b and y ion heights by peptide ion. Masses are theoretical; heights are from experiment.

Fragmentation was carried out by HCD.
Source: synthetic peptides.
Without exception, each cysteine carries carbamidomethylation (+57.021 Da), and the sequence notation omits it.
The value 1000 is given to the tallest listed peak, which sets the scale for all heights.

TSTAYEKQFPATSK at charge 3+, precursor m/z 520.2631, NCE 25
pic 147.113 / 44 (y1)
pic 189.087 / 251 (b2)
pic 234.145 / 24 (y2)
pic 252.145 / 58 (y5^2)
pic 389.708 / 21 (y7^2)
pic 406.230 / 24 (y4)
pic 453.756 / 30 (y8^2)
pic 455.219 / 46 (b8^2)
pic 503.282 / 274 (y5)
pic 518.277 / 52 (y9^2)
pic 599.809 / 238 (y10^2)
pic 635.327 / 350 (y11^2)
pic 650.351 / 82 (y6)
pic 685.851 / 1000 (y12^2)
pic 729.367 / 324 (y13^2)
pic 778.409 / 54 (y7)
pic 909.431 / 54 (b8)

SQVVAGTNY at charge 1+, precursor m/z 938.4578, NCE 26
pic 216.098 / 434 (b2)
pic 296.124 / 175 (y2)
pic 315.166 / 1000 (b3)
pic 397.172 / 69 (y3)
pic 414.235 / 712 (b4)
pic 454.193 / 118 (y4)
pic 485.272 / 698 (b5)
pic 525.230 / 676 (y5)
pic 542.293 / 269 (b6)
pic 624.299 / 500 (y6)
pic 643.341 / 414 (b7)
pic 723.367 / 157 (y7)
pic 757.384 / 156 (b8)

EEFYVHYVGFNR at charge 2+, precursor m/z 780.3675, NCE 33
pic 175.119 / 107 (y1)
pic 259.092 / 388 (b2)
pic 289.162 / 27 (y2)
pic 406.161 / 389 (b3)
pic 436.230 / 43 (y3)
pic 446.725 / 359 (y7^2)
pic 493.252 / 314 (y4)
pic 496.259 / 68 (y8^2)
pic 569.224 / 97 (b4)
pic 577.791 / 78 (y9^2)
pic 592.320 / 396 (y5)
pic 651.325 / 142 (y10^2)
pic 668.293 / 50 (b5)
pic 715.846 / 18 (y11^2)
pic 755.383 / 674 (y6)
pic 805.352 / 97 (b6)
pic 892.442 / 1000 (y7)
pic 968.415 / 64 (b7)
pic 991.511 / 366 (y8)
pic 1067.483 / 32 (b8)
pic 1154.574 / 146 (y9)
pic 1271.573 / 11 (b10)
pic 1301.643 / 66 (y10)

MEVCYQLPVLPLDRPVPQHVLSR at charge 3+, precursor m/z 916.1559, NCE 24
pic 175.119 / 12 (y1)
pic 261.090 / 116 (b2)
pic 360.159 / 77 (b3)
pic 520.189 / 51 (b4)
pic 594.852 / 40 (y10^2)
pic 683.253 / 30 (b5)
pic 757.434 / 120 (y13^2)
pic 811.311 / 66 (b6)
pic 813.976 / 42 (y14^2)
pic 863.510 / 19 (y15^2)
pic 912.036 / 1000 (y16^2)
pic 924.395 / 99 (b7)
pic 968.578 / 292 (y17^2)
pic 1032.595 / 265 (y9)
pic 1032.607 / 265 (y18^2)
pic 1114.139 / 222 (y19^2)
pic 1194.154 / 190 (y20^2)
pic 1233.601 / 18 (b10)
pic 1243.689 / 75 (y21^2)
pic 1308.210 / 10 (y22^2)

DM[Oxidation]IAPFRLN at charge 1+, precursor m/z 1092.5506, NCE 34
pic 246.145 / 80 (y2)
pic 263.070 / 619 (b2)
pic 376.154 / 504 (b3)
pic 402.246 / 244 (y3)
pic 447.191 / 262 (b4)
pic 549.314 / 79 (y4)
pic 646.367 / 986 (y5)
pic 717.404 / 696 (y6)
pic 830.488 / 492 (y7)
pic 847.413 / 277 (b7)
pic 960.497 / 400 (b8)
pic 977.524 / 1000 (y8)

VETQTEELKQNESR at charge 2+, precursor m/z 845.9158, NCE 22
pic 175.119 / 62 (y1)
pic 262.151 / 255 (y2)
pic 505.237 / 202 (y4)
pic 617.307 / 56 (y10^2)
pic 633.295 / 212 (y5)
pic 681.336 / 141 (y11^2)
pic 731.860 / 1000 (y12^2)
pic 761.390 / 166 (y6)
pic 817.357 / 112 (b7)
pic 874.474 / 213 (y7)
pic 930.441 / 89 (b8)
pic 1003.517 / 259 (y8)
pic 1058.536 / 68 (b9)
pic 1132.559 / 92 (y9)
pic 1186.595 / 84 (b10)
pic 1233.607 / 92 (y10)
pic 1429.681 / 170 (b12)

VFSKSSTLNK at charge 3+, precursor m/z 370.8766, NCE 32
pic 147.113 / 401 (y1)
pic 247.144 / 61 (b2)
pic 261.156 / 629 (y2)
pic 374.240 / 165 (y3)
pic 389.227 / 150 (y7^2)
pic 432.743 / 238 (y8^2)
pic 475.287 / 141 (y4)
pic 506.277 / 129 (y9^2)
pic 562.320 / 213 (y5)
pic 649.352 / 1000 (y6)
pic 777.446 / 177 (y7)
pic 864.479 / 150 (y8)

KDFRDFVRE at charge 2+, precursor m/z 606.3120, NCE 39
pic 148.060 / 51 (y1)
pic 244.129 / 33 (b2)
pic 304.162 / 36 (y2)
pic 331.666 / 10 (b5^2)
pic 391.198 / 24 (b3)
pic 403.230 / 29 (y3)
pic 405.201 / 7 (b6^2)
pic 411.217 / 57 (y6^2)
pic 454.735 / 15 (b7^2)
pic 484.751 / 1000 (y7^2)
pic 532.785 / 34 (b8^2)
pic 547.299 / 17 (b4)
pic 550.298 / 182 (y4)
pic 662.326 / 59 (b5)
pic 665.325 / 211 (y5)
pic 809.394 / 23 (b6)
pic 908.462 / 36 (b7)